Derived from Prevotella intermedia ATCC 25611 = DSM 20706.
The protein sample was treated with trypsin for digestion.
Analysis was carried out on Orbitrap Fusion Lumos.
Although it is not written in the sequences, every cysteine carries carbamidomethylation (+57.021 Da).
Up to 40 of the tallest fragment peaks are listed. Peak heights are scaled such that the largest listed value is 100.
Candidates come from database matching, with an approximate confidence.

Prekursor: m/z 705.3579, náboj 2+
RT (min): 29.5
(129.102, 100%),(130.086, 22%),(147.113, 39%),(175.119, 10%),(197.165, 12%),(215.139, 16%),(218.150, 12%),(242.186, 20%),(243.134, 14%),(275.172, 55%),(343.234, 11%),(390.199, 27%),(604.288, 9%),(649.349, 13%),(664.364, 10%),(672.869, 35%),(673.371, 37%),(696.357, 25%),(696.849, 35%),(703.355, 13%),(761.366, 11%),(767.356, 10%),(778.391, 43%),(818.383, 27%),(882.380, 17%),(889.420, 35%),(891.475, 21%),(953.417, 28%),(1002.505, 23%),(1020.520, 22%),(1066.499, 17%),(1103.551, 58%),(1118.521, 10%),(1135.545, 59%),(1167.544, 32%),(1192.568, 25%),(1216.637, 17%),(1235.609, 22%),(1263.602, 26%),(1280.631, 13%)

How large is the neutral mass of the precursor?
It comes to 1408.701 Da, via (m/z − 1.00728) × 2.

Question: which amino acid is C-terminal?
K, lysine.

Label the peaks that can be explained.
m/z 147.113: y1 +K
m/z 218.150: y2 +A
m/z 275.172: y3 +G
m/z 390.199: y4 +D
m/z 761.366: y7 +ELE
m/z 649.349: b5
m/z 778.391: b6 +E
m/z 891.475: b7 +L
m/z 1020.520: b8 +E
m/z 1135.545: b9 +D
m/z 1192.568: b10 +G
m/z 1263.602: b11 +A
m/z 129.102: y1-H2O
m/z 130.086: y1-NH3
m/z 1002.505: b8-H2O
m/z 1118.521: b9-NH3
m/z 1235.609: a11
m/z 696.357: parent-H2O^2
m/z 696.849: parent-NH3^2
m/z 215.139: int(EL-CO)
m/z 243.134: int(EL)

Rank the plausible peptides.
RMVYVELEDGAK
Match probability: 99%
Probable co-eluting peptide: KLTLADVQMSM[+15.9949]R, charge 2, m/z 704.87; its peaks: y1 175.119, b2 242.186, b3 343.234, y6 767.356, y7 882.380, y8 953.417, y9 1066.499, y10 1167.544, y11 1280.631